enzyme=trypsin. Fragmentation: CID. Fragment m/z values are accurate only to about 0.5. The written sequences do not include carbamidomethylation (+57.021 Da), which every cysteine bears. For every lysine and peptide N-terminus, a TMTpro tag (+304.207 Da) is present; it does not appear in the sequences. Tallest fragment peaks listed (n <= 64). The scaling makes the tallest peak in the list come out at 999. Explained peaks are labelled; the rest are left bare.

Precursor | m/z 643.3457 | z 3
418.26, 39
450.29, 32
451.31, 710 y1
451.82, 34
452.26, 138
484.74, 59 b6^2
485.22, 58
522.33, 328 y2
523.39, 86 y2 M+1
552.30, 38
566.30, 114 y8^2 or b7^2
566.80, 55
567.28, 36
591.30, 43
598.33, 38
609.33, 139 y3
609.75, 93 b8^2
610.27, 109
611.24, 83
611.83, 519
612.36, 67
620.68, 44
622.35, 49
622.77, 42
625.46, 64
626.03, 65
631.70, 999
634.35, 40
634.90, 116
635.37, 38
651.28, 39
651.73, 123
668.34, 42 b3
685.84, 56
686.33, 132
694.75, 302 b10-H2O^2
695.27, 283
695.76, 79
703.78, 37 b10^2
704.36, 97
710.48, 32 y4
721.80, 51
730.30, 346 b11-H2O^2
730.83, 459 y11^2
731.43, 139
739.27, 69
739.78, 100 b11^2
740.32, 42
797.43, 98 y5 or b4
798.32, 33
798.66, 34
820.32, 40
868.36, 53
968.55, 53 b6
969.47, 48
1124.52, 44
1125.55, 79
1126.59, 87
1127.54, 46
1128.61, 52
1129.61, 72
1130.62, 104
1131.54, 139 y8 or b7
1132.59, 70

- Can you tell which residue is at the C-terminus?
  Lysine (K)

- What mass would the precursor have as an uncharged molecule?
  Applying (m/z − 1.00728) × 3 yields 1927.015 Da.

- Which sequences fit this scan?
  1) YTVENGYSTSAK	99%

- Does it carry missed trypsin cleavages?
  No missed cleavages.

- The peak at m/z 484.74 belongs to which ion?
  The annotation at m/z 484.74 is b6^2, which stands for the first 6 residues (YTVENG), charge 2+.

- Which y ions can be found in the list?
  y1, y2, y3, y4 and y11.

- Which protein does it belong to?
  DNA polymerase delta catalytic subunit (POLD1, P28340), residues 739 to 750.